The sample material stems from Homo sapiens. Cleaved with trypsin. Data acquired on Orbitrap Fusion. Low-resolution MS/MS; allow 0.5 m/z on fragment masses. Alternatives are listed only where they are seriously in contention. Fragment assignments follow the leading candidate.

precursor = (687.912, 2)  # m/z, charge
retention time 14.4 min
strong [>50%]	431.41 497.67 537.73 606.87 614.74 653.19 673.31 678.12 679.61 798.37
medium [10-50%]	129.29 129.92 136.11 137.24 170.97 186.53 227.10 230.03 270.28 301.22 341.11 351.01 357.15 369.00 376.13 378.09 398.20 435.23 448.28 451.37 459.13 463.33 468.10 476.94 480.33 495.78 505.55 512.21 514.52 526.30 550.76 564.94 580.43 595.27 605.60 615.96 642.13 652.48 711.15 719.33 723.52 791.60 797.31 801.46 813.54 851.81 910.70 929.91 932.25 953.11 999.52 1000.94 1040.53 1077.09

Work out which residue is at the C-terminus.
Lysine (K)

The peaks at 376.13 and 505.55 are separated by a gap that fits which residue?
The step is 129.42; glutamate (E) has residue mass 129.04 and matches it.

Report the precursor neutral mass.
1373.809 Da [(m/z − 1.00728) × 2].

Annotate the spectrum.
376.13 y3 +TKK, 505.55 y4 +E, 652.48 y5 +F, 270.28 b2 +LR, 398.20 b3 +K, 723.52 b6 +PLD, 999.52 b8 +FE

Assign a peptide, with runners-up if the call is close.
1. LRKPLDFETKK [0.99]

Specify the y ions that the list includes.
y3, y4 and y5.

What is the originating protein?
Cadherin-8 (CDH8, P55286), residues 339 to 349.

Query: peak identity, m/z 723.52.
m/z 723.52 is b6: the first 6 residues (LRKPLD), charge 1+.